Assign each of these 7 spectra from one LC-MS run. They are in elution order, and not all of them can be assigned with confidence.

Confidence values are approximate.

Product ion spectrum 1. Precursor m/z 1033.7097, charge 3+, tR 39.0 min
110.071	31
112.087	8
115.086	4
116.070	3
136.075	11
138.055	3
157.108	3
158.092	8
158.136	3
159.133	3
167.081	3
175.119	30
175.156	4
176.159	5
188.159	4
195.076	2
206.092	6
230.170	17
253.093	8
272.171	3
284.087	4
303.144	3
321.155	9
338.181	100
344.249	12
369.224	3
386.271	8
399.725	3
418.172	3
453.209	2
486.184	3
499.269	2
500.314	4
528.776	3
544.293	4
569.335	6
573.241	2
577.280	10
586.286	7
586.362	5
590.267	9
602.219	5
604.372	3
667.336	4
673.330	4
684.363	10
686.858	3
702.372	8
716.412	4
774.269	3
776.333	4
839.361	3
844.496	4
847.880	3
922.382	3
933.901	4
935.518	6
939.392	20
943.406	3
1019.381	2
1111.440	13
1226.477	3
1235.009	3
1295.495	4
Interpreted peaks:
- 175.12: y1 +R
- 338.18: y2 +Y
- 453.21: y3 +D
- 590.27: y4 +H
- 776.33: y6 +GE
- 939.39: y7 +Y
- 1111.44: y9 +GD
- 1226.48: y10 +D
- 386.27: b1 +[TMT6plex]-R
- 500.31: b2 +N
- 157.11: y1-18
- 158.09: y1-17
- 321.16: y2-17
- 573.24: y4-17
- 1295.50: y11-98
- 569.34: b3-98
- 684.36: b4-98
- 528.78: b7-98^2
- 586.29: b8-98^2
- 253.09: internal-HD
- 110.07: imm. H
- 112.09: imm. R-17
- 136.08: imm. Y
- 230.17: whole tag
Interpretation: [TMT6plex]-RNS[Phospho]DRSEDGY[Phospho]HS[Phospho]DGDYGEHDYR
Posterior probability: 45%
Alternatives: [TMT6plex]-RNSDRS[Phospho]EDGY[Phospho]HS[Phospho]DGDYGEHDYR [45%]
The peaks do not settle the modification site.
Protein's organism: Homo sapiens | Neutral mass: 3098.107 Da

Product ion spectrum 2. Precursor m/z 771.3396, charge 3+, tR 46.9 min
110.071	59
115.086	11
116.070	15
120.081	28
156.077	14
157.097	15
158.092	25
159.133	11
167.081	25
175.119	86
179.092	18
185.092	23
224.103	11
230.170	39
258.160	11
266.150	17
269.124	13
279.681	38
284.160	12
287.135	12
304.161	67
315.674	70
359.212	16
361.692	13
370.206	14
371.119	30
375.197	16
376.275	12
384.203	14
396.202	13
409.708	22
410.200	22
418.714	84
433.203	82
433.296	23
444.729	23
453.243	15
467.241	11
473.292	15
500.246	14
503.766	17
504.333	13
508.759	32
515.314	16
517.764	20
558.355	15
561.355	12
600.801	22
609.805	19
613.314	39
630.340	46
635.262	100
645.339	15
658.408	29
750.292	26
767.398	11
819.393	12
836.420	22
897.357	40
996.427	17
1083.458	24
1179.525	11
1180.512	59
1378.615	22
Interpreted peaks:
- 175.12: y1 +R
- 304.16: y2 +E
- 433.20: y3 +E
- 635.26: y5 +SD
- 750.29: y6 +N[Deamidated]
- 897.36: y7 +F
- 996.43: y8 +V
- 1083.46: y9 +S
- 1180.51: y10 +P
- 359.21: b1 +[TMT6plex]-E
- 515.31: b2 +R
- 258.16: b2^2
- 630.34: b3 +D
- 315.67: b3^2
- 767.40: b4 +H
- 384.20: b4^2
- 158.09: y1-17
- 287.14: y2-17
- 613.31: b3-17
- 375.20: b4-18^2
- 836.42: b5-18
- 418.71: b5-18^2
- 467.24: b6-18^2
- 517.76: b7-98^2
- 609.81: b9-98^2
- 157.10: internal-SP-28
- 167.08: internal-SP-18
- 185.09: internal-SP
- 266.15: internal-PSV-18
- 284.16: internal-PSV
- 110.07: imm. H
- 120.08: imm. F
- 230.17: whole tag
Interpretation: [TMT6plex]-ERDHSPT[Phospho]PSVFN[Deamidated]SDEER
Posterior probability: 90%
Mods: a TMT 6/10/11-plex tag on the N-terminus, phosphorylation on T7 and deamidation on N12 | Share of listed intensity explained: 68% | Protein's organism: Homo sapiens | Neutral mass: 2310.997 Da

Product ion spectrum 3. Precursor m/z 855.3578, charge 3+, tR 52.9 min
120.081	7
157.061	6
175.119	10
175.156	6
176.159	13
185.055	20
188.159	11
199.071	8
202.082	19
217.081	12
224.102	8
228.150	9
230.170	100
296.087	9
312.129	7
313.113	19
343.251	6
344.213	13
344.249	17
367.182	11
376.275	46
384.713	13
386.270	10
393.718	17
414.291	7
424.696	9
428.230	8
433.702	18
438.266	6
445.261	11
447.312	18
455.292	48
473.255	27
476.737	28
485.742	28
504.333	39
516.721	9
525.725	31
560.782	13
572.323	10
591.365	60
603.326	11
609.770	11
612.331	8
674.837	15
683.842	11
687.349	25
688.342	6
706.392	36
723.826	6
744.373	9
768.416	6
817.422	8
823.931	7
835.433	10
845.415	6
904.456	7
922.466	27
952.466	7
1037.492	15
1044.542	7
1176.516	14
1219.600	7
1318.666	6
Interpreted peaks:
- 376.28: y1 +K[TMT6plex]
- 447.31: y2 +A
- 504.33: y3 +G
- 591.37: y4 +S
- 706.39: y5 +D
- 835.43: y6 +E
- 922.47: y7 +S
- 1037.49: y8 +D
- 386.27: b1 +[TMT6plex]-R
- 433.70: b5^2
- 817.42: y6-18
- 904.46: y7-18
- 1219.60: y10-98
- 1318.67: y11-98
- 455.29: b2-98
- 228.15: b2-98^2
- 367.18: b4-18^2
- 768.42: b5-98
- 384.71: b5-98^2
- 424.70: b5-18^2
- 525.73: b7-98^2
- 199.07: internal-TD-18
- 217.08: internal-TD
- 230.17: whole tag
Interpretation: [TMT6plex]-RS[Phospho]PTDS[Phospho]DVS[Phospho]LDSEDSGAK[TMT6plex]
Posterior probability: 95%
Mods: a TMT 6/10/11-plex tag on the N-terminus, phosphorylation on S2, phosphorylation on S6, phosphorylation on S9 and a TMT 6/10/11-plex tag on K18 | Share of listed intensity explained: 54% | Protein's organism: Homo sapiens | Neutral mass: 2563.052 Da

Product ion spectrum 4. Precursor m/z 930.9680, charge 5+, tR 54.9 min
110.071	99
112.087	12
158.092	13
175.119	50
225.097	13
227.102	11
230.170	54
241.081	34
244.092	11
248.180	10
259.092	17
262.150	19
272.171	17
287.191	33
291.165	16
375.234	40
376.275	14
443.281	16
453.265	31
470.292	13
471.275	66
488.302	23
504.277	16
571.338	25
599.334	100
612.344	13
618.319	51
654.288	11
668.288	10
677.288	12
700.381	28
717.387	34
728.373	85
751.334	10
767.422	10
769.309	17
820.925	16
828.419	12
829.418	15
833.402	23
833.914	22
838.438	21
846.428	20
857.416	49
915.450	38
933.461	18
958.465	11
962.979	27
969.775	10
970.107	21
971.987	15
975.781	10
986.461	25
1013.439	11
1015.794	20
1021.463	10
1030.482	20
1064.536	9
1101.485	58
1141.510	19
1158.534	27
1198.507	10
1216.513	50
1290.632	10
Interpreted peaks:
- 175.12: y1 +R
- 262.15: y2 +S
- 375.23: y3 +L
- 504.28: y4 +E
- 618.32: y5 +N
- 717.39: y6 +V
- 846.43: y7 +E
- 287.19: b1 +[TMT6plex]-G
- 471.28: b3 +PS
- 599.33: b4 +Q
- 728.37: b5 +E
- 857.42: b6 +E
- 986.46: b7 +E
- 1101.49: b8 +D
- 158.09: y1-17
- 828.42: y7-18
- 915.45: y8-98
- 1030.48: y9-98
- 1158.53: y10-98
- 453.27: b3-18
- 1198.51: b9-17
- 668.29: b10-17^2
- 443.28: a3
- 571.34: a4
- 700.38: a5
- 829.42: a6
- 958.47: a7
- 227.10: internal-EP
- 241.08: internal-EE-18
- 244.09: internal-QD
- 259.09: internal-EE
- 110.07: imm. H
- 112.09: imm. R-17
- 230.17: whole tag
Interpretation: [TMT6plex]-GPSQEEEDNHS[Phospho]DEEDRAS[Phospho]EPK[TMT6plex]S[Phospho]QDQDS[Phospho]EVNELSR
Posterior probability: 90%
Mods: a TMT 6/10/11-plex tag on the N-terminus, phosphorylation on S11, phosphorylation on S18, a TMT 6/10/11-plex tag on K21, phosphorylation on S22 and phosphorylation on S27 | Share of listed intensity explained: 70% | Protein's organism: Homo sapiens | Neutral mass: 4649.804 Da

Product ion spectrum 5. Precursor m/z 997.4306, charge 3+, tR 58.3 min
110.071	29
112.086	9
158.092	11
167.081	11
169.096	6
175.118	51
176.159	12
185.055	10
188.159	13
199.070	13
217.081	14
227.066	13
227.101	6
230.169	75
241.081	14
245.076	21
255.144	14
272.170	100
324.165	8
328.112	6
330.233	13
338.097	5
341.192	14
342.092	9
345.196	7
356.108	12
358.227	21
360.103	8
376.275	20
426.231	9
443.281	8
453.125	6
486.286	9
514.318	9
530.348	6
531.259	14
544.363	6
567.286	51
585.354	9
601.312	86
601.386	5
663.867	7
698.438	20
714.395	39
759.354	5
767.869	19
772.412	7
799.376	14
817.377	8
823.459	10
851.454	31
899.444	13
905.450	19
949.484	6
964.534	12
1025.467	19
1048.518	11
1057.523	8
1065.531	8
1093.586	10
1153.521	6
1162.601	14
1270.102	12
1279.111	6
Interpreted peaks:
- 175.12: y1 +R
- 272.17: y2 +P
- 358.23: b1 +[TMT6plex]-Q
- 486.29: b2 +Q
- 601.31: b3 +D
- 714.40: b4 +L
- 851.45: b5 +H
- 426.23: b5^2
- 964.53: b6 +L
- 1093.59: b7 +E
- 158.09: y1-17
- 255.14: y2-17
- 341.19: y3-98
- 567.29: y5-98
- 1162.60: b8-98
- 772.41: b11-98^2
- 949.48: b14-98^2
- 330.23: a1
- 823.46: a5
- 227.10: internal-PE
- 110.07: imm. H
- 112.09: imm. R-17
- 230.17: whole tag
Interpretation: [TMT6plex]-QQDLHLES[Phospho]PQRQPEYS[Phospho]PES[Phospho]PR
Posterior probability: 75%
Alternatives: [TMT6plex]-QQDLHLES[Phospho]PQRQPEY[Phospho]SPES[Phospho]PR [20%]
The peaks do not settle the modification site.
Protein's organism: Homo sapiens | Neutral mass: 2989.270 Da

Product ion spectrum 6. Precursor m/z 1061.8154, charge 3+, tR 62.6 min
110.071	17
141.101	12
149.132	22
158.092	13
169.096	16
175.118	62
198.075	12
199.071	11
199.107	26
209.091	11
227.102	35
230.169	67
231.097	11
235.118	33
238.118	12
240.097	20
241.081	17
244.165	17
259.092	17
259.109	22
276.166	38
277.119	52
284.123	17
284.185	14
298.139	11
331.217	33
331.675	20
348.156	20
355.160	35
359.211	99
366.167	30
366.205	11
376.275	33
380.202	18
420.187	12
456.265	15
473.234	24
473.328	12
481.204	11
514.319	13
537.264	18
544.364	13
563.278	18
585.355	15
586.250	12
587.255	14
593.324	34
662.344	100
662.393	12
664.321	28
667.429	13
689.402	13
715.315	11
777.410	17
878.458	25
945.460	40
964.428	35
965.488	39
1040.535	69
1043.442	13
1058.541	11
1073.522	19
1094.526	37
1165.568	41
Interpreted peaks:
- 175.12: y1 +R
- 964.43: y8
- 158.09: y1-17
- 945.46: b6-18
- 1073.52: b7-18
- 230.17: whole tag
Interpretation: [TMT6plex]-YQQNAEQYGGTRDYWQGNGYWDPR picked at isotope +2
Posterior probability: 40%
Alternatives: [TMT6plex]-PGMFC[Carbamidomethyl]AGYM[Oxidation]EGIYDAC[Carbamidomethyl]RGDSGGPLVTR picked at isotope +1 [10%]; [TMT6plex]-YQQN[Deamidated]AEQYGGTRDYWQGNGYWDPR picked at isotope +1 [5%]
Neutral mass: 3182.424 Da (M+2 peak)

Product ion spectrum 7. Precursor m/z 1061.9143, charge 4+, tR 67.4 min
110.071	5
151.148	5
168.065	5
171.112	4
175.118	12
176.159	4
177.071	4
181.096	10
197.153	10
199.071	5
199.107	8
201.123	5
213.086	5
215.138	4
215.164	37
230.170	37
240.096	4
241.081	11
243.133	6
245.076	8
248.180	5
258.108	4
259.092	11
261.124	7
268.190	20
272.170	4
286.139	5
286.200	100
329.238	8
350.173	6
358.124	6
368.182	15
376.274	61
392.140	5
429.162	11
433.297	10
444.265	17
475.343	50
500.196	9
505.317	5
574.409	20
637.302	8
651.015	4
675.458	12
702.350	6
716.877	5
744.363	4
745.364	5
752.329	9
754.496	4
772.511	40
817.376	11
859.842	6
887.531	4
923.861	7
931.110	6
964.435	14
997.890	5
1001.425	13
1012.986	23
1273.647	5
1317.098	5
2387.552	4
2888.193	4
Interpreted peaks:
- 376.27: y1 +K[TMT6plex]
- 475.34: y2 +V
- 574.41: y3 +V
- 675.46: y4 +T
- 772.51: y5 +P
- 887.53: y6 +D
- 329.24: b1 +[TMT6plex]-V
- 444.27: b2 +D
- 702.35: b4 +EE
- 817.38: b5 +D
- 754.50: y5-18
- 1001.43: b7-98
- 429.16: internal-DDPT
- 110.07: imm. H
- 230.17: whole tag
Interpretation: [TMT6plex]-VDEEDS[Phospho]DEES[Phospho]HHDEM[Oxidation]S[Phospho]EQEEELEDDPTVVK[TMT6plex]
Posterior probability: 85%
Mods: a TMT 6/10/11-plex tag on the N-terminus, phosphorylation on S6, phosphorylation on S10, oxidation on M15, phosphorylation on S16 and a TMT 6/10/11-plex tag on K30 | Share of listed intensity explained: 39% | Protein's organism: Homo sapiens | Neutral mass: 4243.628 Da

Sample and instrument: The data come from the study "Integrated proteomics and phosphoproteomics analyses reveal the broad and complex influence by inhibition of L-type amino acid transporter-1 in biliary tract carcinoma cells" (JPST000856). Sample species: Homo sapiens. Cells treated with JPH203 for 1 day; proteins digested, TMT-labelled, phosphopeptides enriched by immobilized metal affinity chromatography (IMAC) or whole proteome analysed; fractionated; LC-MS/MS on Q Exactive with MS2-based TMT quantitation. Experimental condition: strain: KKU-100; material: biliary tract cancer cells; extract: IMAC phosphopeptide enrichment. Protease: trypsin. Acquisition was done on Q Exactive.